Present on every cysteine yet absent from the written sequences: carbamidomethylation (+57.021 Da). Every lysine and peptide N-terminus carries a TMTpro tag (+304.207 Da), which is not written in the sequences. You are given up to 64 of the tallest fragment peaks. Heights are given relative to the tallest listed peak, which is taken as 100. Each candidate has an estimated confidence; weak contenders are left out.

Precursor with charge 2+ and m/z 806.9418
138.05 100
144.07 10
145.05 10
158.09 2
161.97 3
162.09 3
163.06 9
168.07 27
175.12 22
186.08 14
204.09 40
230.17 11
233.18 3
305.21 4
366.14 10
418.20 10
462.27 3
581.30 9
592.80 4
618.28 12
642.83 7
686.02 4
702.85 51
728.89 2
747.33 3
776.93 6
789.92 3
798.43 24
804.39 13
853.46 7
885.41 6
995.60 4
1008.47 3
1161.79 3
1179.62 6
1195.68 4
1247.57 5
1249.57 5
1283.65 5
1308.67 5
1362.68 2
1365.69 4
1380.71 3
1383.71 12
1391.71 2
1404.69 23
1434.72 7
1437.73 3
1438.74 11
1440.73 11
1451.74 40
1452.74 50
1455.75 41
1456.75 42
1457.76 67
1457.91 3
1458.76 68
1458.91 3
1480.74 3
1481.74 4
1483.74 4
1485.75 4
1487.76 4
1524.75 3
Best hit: EKEAENER
Probability correct: 90%
Calculated monoisotopic mass: 1611.8713 Da
Mass error: -1.4 ppm
Matched intensity: 10%
Source protein: Plectin (PLEC, Q15149)
Residues whose order the peaks leave open: A4-E5, N6-E7
Assignments: 158.09 y1-NH3, 175.12 y1, 305.21 tag ion, 418.20 y3, 618.28 y5, 747.33 y6, 798.43 parent-NH3²⁺, 995.60 b3, 1179.62 y7, 1195.68 b5

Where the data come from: In terms of species, the sample is from Homo sapiens. Peptides were generated by digestion with trypsin. Instrument: Orbitrap Exploris 480; fragmentation: HCD.